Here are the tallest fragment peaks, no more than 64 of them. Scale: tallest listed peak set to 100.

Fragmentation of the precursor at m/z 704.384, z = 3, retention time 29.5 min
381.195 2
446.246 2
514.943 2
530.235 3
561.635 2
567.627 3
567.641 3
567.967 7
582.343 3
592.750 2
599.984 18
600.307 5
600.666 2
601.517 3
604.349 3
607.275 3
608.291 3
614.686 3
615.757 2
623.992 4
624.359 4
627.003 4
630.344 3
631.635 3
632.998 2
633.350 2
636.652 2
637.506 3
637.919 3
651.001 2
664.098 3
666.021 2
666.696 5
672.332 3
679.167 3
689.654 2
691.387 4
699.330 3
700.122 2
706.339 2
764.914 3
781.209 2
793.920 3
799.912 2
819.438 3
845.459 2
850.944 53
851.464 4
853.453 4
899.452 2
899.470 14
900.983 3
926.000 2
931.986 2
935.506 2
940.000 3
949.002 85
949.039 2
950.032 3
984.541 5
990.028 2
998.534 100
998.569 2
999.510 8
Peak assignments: 691.387 -> b14++, 764.914 -> b15++, 850.944 -> b17++, 899.470 -> b18++, 949.002 -> b19++, 998.534 -> b20++, 940.000 -> b19-H2O++, 990.028 -> b20-NH3++
Leading candidate: SALSGPGQKRSIQAFGDPVVP - high
Share of listed intensity explained: 59% | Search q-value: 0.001 | Source protein: Glucokinase regulatory protein (Gckr, Q91X44) | Protein's organism: Mus musculus | Measured neutral mass: 2110.130 Da | Residues the ladder does not order: S1-A14, G16-D17

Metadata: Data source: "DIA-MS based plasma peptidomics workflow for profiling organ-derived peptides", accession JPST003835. The biological source of the sample is Mus musculus. Measurement was carried out with no protease digestion. Measurements were performed with timsTOF HT as the instrument.